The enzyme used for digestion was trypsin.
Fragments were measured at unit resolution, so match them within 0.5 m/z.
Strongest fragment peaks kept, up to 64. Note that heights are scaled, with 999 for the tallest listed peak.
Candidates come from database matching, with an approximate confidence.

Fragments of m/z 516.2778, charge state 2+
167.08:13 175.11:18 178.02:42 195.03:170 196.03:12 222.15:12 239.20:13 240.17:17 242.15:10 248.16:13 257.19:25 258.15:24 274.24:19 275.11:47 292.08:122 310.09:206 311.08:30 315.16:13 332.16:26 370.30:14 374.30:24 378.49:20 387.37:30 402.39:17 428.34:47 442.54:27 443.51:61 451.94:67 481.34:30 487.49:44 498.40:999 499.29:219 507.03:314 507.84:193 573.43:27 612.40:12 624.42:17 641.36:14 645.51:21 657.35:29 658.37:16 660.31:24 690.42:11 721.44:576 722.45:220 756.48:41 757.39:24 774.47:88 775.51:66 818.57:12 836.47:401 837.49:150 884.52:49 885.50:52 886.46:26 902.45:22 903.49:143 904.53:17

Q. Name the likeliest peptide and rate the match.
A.
1) KENSGELVR	very strong

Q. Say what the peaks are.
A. y3 at 387.37, y5 at 573.43, y6 at 660.31, y7 at 774.47, y8 at 903.49, b6 at 645.51, y2-NH3 at 257.19, y7-H2O at 756.48, y8-H2O at 885.50, b5-H2O or y4-H2O at 498.40, p-H2O²⁺ at 507.03, y8 iso1 at 904.53

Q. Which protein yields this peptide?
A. Homoserine kinase (thrB, A6QGN2), residues 268 to 276.

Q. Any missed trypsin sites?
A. The missed-cleavage count is 1, with no cut after K1.

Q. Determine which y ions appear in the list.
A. y3, y5, y6, y7 and y8.

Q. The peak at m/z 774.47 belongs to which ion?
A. The peak at m/z 774.47 is y7: the last 7 residues (NSGELVR), charge 1+.